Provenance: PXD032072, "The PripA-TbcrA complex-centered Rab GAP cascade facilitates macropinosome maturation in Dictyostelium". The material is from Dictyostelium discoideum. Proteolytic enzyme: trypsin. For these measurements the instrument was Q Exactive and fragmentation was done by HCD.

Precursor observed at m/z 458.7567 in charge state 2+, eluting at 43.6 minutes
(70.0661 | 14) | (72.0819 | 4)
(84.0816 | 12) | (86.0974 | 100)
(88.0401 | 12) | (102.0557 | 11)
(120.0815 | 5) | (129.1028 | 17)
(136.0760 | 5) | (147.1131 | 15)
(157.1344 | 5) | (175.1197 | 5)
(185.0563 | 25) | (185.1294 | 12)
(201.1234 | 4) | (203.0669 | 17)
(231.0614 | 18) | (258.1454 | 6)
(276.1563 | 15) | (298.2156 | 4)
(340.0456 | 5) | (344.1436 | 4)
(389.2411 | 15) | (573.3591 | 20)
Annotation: 147.11 y(1), 276.16 y(2), 389.24 y(3), 573.36 y(5), 231.06 b(2), 344.14 b(3), 129.10 y(1)-H2O, 258.15 y(2)-H2O, 88.04 a(1), 203.07 a(2), 157.13 int. LA-CO, 185.13 int. LA, 298.22 int. LLA, 84.08 K-NH3 immonium, 86.10 L/I immonium, 102.06 E immonium
Peptide candidates:
#1 DDLLALEK (99%)
Mods: none | Chemical formula: C40H69N9O15 | Monoisotopic mass: 915.4913 Da | Intensity explained: 81% | Backbone bonds with an ion: 5 of 7 | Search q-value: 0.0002